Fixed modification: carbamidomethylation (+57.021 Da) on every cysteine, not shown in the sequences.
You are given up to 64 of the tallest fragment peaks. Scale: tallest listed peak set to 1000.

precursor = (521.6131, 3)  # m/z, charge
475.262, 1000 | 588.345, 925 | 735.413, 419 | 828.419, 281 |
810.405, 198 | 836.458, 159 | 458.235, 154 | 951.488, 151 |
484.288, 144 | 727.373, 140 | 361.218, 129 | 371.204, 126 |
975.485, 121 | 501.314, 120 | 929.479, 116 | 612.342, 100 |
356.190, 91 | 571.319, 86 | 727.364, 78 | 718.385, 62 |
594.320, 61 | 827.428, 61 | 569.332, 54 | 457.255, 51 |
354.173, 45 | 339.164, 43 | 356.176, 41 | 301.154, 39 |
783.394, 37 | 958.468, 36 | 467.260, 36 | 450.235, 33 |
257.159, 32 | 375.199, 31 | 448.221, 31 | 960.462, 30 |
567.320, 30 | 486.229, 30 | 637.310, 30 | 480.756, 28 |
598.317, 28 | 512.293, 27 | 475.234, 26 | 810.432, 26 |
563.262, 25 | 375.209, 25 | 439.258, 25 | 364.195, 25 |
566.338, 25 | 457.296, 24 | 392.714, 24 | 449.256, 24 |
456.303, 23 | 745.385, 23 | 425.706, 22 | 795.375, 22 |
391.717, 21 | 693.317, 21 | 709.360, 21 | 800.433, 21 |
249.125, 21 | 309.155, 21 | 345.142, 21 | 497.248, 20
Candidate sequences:
#1 KQNLQDTFLNSVR, firm
Matched intensity: 78%
Bonds covered: 9 of 12
Species: Caulobacter vibrioides
Neutral mass: 1561.817 Da
Matched peaks: 475.262 [y4]; 588.345 [y5]; 735.413 [y6]; 828.419 [b7]; 810.405 [b7-18]; 836.458 [y7]; 458.235 [y4-17]; 951.488 [y8]; 484.288 [b4]; 727.373 [b6]; 361.218 [y3]; 371.204 [b3]; 975.485 [b8]; 612.342 [b5]; 356.190 [QNL internal]; 571.319 [y5-17]; 718.385 [y6-17]; 457.255 [y4-18]; 354.173 [b3-17]; 958.468 [b8-17]; 467.260 [b4-17]; 257.159 [b2]; 375.199 [FLN internal]; 364.195 [b6(2+)]; 709.360 [b6-18]; 249.125 [TF internal]; 345.142 [QDT internal]

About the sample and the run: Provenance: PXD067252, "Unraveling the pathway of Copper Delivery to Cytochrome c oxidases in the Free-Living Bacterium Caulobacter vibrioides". The sample derives from Caulobacter vibrioides NA1000. Conditions of this sample: strain: NA1000; material: whole cells. Proteolysis: trypsin. Instrument for these spectra: timsTOF Pro.